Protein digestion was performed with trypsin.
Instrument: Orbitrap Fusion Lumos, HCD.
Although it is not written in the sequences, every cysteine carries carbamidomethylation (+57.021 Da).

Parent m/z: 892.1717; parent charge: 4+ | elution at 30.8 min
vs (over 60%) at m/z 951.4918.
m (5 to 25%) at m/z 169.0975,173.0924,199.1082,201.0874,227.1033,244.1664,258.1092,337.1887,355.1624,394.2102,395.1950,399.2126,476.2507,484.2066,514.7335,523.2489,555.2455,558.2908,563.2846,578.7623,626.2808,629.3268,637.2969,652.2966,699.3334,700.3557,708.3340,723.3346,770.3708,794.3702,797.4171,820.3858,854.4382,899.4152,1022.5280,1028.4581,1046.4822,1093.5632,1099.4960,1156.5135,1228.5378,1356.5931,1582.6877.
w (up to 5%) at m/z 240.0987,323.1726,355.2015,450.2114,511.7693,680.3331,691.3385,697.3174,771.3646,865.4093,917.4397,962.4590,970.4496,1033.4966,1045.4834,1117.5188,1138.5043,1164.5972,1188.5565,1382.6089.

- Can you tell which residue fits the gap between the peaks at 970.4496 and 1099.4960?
  The match is glutamate (E): gap 129.0464, residue mass 129.0426.

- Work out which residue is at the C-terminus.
  Lysine, symbol K.

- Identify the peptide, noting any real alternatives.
  1) AEPEKSEGAAEEQPEPAPAPEQEAAAPGPAAGGEAPK (prob. 0.99)

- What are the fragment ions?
    169.0975 int PA
  173.0924 a2
  199.1082 int EP-CO
  201.0874 b2
  227.1033 int EP
  240.0987 int EQ-H2O
  244.1664 y2
  258.1092 int EQ
  323.1726 int APGP
  337.1887 int PAPA
  355.1624 int EQP
  355.2015 int PEK
  394.2102 int PGPAA
  395.1950 int PEPA
  399.2126 y9++
  450.2114 b9++
  476.2507 y11++
  484.2066 int EEQP
  511.7693 y12++
  523.2489 int PAPEQ
  555.2455 int PEQEA
  558.2908 y6
  563.2846 int PEPAPA
  626.2808 int PEQEAA
  629.3268 y7
  652.2966 int PAPEQE
  700.3557 y8
  797.4171 y9
  854.4382 y10
  899.4152 b9
  951.4918 y11
  970.4496 b10
  1022.5280 y12
  1093.5632 y13
  1099.4960 b11
  1164.5972 y14
  1228.5378 b12
  1356.5931 b13
  1582.6877 b15

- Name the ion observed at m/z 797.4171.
  The peak at m/z 797.4171 comes from y9, that is, the last 9 residues (PAAGGEAPK), charge 1+.

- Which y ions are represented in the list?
  y2, y6, y7, y8, y9, y10, y11, y12, y13 and y14.